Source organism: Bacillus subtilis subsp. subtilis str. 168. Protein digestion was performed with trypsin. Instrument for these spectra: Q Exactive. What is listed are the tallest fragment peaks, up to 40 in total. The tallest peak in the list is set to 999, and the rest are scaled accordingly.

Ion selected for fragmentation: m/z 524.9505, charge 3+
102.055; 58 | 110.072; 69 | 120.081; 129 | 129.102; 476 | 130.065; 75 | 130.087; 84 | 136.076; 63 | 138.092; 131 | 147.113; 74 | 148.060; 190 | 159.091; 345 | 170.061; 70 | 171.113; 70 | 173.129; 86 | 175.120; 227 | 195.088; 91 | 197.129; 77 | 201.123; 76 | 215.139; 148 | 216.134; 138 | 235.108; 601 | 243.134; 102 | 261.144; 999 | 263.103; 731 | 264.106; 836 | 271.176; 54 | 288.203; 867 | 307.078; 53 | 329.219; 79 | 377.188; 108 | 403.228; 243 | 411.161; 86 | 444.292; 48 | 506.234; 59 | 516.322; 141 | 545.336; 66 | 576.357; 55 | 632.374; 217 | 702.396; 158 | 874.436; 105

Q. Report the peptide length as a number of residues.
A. Number of residues: 13.

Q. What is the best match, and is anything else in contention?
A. ISKIEQGDWIDLR
Reliability: confident

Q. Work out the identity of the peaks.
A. 175.120 is y1, 288.203 is y2, 403.228 is y3, 516.322 is y4, 702.396 is y5, 874.436 is y7, 201.123 is b2, 329.219 is b3, 271.176 is y2-NH3, 173.129 is a2, 102.055 is imm. E, 159.091 is imm. W

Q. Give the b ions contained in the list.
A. b2 and b3.

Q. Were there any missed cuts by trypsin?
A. 1 skipped, after K3.

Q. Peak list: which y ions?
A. y1, y2, y3, y4, y5 and y7.